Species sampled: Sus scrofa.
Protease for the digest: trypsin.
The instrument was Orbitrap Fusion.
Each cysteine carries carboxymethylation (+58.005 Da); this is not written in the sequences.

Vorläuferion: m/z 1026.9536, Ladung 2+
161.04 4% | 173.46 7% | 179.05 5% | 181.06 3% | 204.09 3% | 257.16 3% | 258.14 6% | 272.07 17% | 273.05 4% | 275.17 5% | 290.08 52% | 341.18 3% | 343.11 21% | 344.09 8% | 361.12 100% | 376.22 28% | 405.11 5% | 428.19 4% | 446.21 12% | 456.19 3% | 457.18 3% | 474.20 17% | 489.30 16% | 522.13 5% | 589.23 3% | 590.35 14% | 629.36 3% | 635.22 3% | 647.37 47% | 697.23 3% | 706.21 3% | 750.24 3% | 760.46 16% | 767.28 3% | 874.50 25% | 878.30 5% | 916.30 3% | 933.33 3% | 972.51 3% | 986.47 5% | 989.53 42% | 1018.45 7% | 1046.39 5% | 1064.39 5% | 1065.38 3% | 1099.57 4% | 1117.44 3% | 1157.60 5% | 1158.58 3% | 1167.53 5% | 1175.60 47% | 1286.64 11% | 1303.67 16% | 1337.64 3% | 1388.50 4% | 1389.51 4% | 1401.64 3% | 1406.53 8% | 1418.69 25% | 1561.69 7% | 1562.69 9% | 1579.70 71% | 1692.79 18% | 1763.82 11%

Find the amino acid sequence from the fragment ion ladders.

The precursor sits at m/z 1026.9536 with charge 2+, so the neutral mass is 2051.893 Da.

y series | from C-terminus | start H2O + H+ (19.018):
y2 275.17: +256.15 = a gap that fits K + Q (order open)
y3 376.22: +101.05 = T
y4 489.30: +113.08 = L/I
y5 590.35: +101.05 = T
y6 647.37: +57.02 = G
y7 760.46: +113.09 = L/I
y8 874.50: +114.04 = N
y9 989.53: +115.03 = D
y10 1175.60: +186.07 = W
y11 1303.67: +128.07 = Q
y12 1418.69: +115.02 = D
y13 1579.70: +161.01 = C(+58.01)
y14 1692.79: +113.09 = L/I
y15 1763.82: +71.03 = A
How far from the last y ion to MH+? 289.08 = a gap that fits C(+58.01) + Q (order open)

b ladder, read from the N-terminal end, beginning with a proton (1.007):
b2 290.08: +289.07 = a gap that fits C(+58.01) + Q (order open)
b3 361.12: +71.04 = A
b4 474.20: +113.08 = L/I
b5 635.22: +161.02 = C(+58.01)
b6 750.24: +115.02 = D
b7 878.30: +128.06 = Q
b8 1064.39: +186.09 = W
b? 1406.53: +342.14 = a gap of unknown composition

Result: [gap 289.07]ALCDQWDNLGTLT[gap 256.15], incomplete where a mass is shown. Each L may be isoleucine.

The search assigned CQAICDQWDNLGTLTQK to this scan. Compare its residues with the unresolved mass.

C(+58.01)Q accounts for the 289.07 gap (calc. 289.073).
QK accounts for the 256.15 gap (calc. 256.154).
Whole peptide: calculated 2051.893 Da, measured 2051.893.

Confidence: 0.99
Peak labels:
257.16	y2-H2O
258.14	y2-NH3
272.07	b2-H2O
273.05	b2-NH3
275.17	y2
290.08	b2
343.11	b3-H2O
344.09	b3-NH3
361.12	b3
376.22	y3
405.11	int CDQ
446.21	a4
456.19	b4-H2O
474.20	b4
489.30	y4
590.35	y5
629.36	y6-H2O
635.22	b5
647.37	y6
750.24	b6
760.46	y7
874.50	y8
878.30	b7
989.53	y9
1064.39	b8
1157.60	y10-H2O
1158.58	y10-NH3
1175.60	y10
1286.64	y11-NH3
1303.67	y11
1389.51	b11-NH3
1406.53	b11
1418.69	y12
1561.69	y13-H2O
1562.69	y13-NH3
1579.70	y13
1692.79	y14
1763.82	y15